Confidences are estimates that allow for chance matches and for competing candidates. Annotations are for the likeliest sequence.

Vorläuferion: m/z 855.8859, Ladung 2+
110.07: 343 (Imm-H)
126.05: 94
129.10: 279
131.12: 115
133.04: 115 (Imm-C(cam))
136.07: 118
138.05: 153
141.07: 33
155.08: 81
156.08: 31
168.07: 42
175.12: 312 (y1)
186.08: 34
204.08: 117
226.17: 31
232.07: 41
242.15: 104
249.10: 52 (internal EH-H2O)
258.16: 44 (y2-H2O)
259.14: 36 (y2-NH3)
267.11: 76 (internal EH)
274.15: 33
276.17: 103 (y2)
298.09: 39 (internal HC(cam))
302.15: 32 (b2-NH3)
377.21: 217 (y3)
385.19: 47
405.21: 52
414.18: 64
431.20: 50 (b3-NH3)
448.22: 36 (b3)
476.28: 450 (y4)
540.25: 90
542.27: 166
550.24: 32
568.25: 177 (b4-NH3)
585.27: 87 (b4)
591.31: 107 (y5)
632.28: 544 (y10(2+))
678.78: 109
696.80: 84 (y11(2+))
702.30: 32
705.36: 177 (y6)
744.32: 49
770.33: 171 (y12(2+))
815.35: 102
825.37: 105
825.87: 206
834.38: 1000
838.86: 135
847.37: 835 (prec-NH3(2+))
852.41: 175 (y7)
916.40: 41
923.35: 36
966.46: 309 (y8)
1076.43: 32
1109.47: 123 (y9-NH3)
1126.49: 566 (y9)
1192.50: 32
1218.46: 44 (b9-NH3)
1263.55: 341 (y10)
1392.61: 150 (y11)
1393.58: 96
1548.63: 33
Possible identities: {"(carb)-KFEHC(cam)NFNDVTTR": "99%"}
Molecular formula: C72H107N23O24S
Calculated monoisotopic mass: 1709.7580 Da
From protein: CD59 glycoprotein (CD59, P13987)
Taxon: Homo sapiens
Measured neutral mass: 1709.757 Da

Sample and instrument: The sample was sourced from Homo sapiens. Recorded for this sample: material: urine; clinical group: healthy; extract: protein fraction (ultrafiltration retentate, digested); fraction: fraction 6; method: LC-MS/MS, Q Exactive. Fragmentation: HCD.